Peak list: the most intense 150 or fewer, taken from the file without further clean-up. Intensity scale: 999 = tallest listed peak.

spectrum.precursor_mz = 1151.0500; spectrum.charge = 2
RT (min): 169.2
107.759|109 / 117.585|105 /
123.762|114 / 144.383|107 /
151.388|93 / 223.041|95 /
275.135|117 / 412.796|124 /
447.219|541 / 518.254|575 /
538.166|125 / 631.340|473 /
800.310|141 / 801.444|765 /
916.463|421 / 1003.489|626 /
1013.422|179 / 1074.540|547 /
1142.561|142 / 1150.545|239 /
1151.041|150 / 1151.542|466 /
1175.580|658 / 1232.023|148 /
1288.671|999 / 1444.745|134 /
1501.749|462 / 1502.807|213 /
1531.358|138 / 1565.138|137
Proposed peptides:
* SSGAYGGGYGGVLTASDGLLAGNEK, 0.90
Elemental formula: C98H153N27O37
Error: -2.9 ppm
Cleavages seen: 11 of 24
Protein match: Keratin, type I cytoskeletal 19 (KRT19, P08727)
Location: 57-81
Peak labels:
y4 447.219
y5 518.254
y6 631.340
b9 800.310
y8 801.444
y9 916.463
y10 1003.489
b12 1013.422
y11 1074.540
precursor-NH3²⁺ 1142.561
precursor²⁺ 1151.041
y12 1175.580
y13 1288.671
y15 1444.745
y16 1501.749

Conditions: The biological material was derived from Homo sapiens. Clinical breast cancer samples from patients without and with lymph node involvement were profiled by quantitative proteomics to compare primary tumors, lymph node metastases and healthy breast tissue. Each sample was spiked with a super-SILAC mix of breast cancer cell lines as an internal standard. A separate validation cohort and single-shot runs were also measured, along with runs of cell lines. For these spectra the fragmentation method was HCD.